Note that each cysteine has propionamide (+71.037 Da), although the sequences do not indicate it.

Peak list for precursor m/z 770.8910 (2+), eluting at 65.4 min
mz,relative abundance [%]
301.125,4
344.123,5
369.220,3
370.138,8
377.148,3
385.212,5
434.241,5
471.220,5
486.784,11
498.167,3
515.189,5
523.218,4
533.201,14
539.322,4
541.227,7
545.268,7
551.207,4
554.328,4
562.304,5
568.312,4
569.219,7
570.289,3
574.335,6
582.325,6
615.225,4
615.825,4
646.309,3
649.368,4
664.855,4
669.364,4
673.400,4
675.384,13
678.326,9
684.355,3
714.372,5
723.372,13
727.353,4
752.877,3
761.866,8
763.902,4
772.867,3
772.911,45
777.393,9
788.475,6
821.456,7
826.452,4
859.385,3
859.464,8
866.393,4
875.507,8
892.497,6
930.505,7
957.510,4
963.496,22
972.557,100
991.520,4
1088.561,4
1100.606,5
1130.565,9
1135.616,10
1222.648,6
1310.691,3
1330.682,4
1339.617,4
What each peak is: 434.24 [y3], 562.30 [y4], 675.38 [y5], 788.48 [y6], 875.51 [y7], 972.56 [y8], 486.78 [y8^2], 1135.62 [y9], 568.31 [y9^2], 1222.65 [y10], 569.22 [b6], 866.39 [b9], 545.27 [y4-NH3], 551.21 [b6-H2O], 541.23 [a6], 539.32 [PSLLQ internal]
First choice: SSGSSYPSLLQCLK
How sure: 99%
Modified residues: only the fixed ones
Molecular formula: C66H109N17O23S
Explained intensity: 40%
Backbone bonds with an ion: 8 of 13
Protein match: Trypsin (P00761)
Protein's organism: Sus scrofa
Order taken from the database: S1-S4, C12-K14

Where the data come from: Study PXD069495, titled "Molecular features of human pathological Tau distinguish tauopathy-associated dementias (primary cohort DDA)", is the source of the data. Source organism: Homo sapiens. Recorded for this sample: material: cerebral cortex; clinical group: Alzheimer disease; extract: sarkosyl-insoluble fraction. The peptides result from digestion with trypsin. Source instrument: timsTOF Pro.